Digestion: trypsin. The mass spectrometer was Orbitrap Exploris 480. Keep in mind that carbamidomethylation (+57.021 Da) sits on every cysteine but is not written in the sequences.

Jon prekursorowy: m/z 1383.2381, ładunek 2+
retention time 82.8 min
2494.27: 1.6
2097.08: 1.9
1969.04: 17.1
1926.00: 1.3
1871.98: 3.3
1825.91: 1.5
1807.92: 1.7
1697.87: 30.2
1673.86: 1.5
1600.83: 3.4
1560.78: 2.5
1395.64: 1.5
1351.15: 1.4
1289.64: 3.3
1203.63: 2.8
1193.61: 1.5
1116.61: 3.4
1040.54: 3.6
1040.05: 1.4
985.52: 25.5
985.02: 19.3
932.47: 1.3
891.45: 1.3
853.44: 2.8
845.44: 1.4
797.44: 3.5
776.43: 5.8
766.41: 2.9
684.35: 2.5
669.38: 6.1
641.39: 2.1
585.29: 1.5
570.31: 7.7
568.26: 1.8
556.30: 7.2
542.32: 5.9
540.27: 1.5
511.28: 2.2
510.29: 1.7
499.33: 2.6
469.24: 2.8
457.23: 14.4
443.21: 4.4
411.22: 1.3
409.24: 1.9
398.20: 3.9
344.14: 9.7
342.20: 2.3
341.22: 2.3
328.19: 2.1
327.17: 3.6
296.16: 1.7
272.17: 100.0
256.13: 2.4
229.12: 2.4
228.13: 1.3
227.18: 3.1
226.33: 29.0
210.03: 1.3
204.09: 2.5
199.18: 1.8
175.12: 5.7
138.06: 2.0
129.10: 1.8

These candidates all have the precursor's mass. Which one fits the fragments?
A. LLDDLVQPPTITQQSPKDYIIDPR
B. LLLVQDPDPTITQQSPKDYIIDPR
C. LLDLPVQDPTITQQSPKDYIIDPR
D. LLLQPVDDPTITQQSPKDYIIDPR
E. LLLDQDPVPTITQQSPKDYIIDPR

A, peptide LLDDLVQPPTITQQSPKDYIIDPR. Matched b and y ions: 15 for A, 11 for B, 12 for C, 11 for D and 11 for E.

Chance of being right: 0.99
Ions assigned: 175.12 [y1]; 199.18 [a2]; 227.18 [b2]; 228.13 [VQ internal]; 229.12 [LD internal]; 272.17 [y2]; 296.16 [PPT internal]; 328.19 [DLV internal]; 341.22 [LVQ internal]; 342.20 [b3]; 344.14 [LDD internal]; 409.24 [PPTI internal]; 443.21 [DDLV internal]; 457.23 [b4]; 510.29 [PPTIT internal]; 542.32 [a5]; 570.31 [b5]; 641.39 [a6]; 669.38 [b6]; 776.43 [y6]; 797.44 [b7]; 891.45 [y7]; 985.02 [y17++]; 985.52 [y17++ isotope]; 1040.05 [y18-H2O++]; 1040.54 [y18-NH3++]; 1116.61 [y9]; 1203.63 [y10]; 1871.98 [y16]; 1969.04 [y17]